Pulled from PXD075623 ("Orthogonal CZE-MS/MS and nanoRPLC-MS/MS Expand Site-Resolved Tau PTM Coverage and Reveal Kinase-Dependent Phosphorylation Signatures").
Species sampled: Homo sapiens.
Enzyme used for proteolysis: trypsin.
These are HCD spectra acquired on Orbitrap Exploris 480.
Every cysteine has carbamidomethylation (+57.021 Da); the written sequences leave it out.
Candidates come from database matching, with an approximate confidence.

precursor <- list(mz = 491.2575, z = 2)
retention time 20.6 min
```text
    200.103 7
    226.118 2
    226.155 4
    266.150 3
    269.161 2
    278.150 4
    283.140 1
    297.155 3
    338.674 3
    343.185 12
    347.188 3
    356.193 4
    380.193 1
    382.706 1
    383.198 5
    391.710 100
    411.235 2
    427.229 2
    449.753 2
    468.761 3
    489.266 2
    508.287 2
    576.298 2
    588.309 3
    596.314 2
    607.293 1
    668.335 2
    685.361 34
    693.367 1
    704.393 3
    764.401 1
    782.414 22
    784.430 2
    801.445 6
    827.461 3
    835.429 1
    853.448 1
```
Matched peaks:
200.10	b3
266.15	y5(2+)
269.16	a4
283.14	internal-PGQ
297.16	b4
343.19	y7(2+)
380.19	internal-PPGQ
382.71	b9(2+)
383.20	y8-NH3(2+)
391.71	y8(2+)
411.24	internal-PGQK
427.23	y9(2+)
508.29	internal-PPGQK
588.31	y6
596.31	internal-PGQKGQ
668.34	y7-NH3
685.36	y7
764.40	b9
782.41	y8
853.45	y9
Rank 1: GAAPPGQKGQA [very high, 99%]
Elemental formula: C41H68N14O14
Monoisotopic mass: 980.5039 Da
Error: -3.6 ppm
Intensity explained: 82%
Cleavages seen: 6 of 10
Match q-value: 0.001
From protein: Microtubule-associated protein tau (MAPT, P10636)
Position in protein: 473-483
Taxon: Homo sapiens
Neutral mass: 980.500 Da
Residues whose order the peaks leave open: G1-A2, Q7-G9, Q10-A11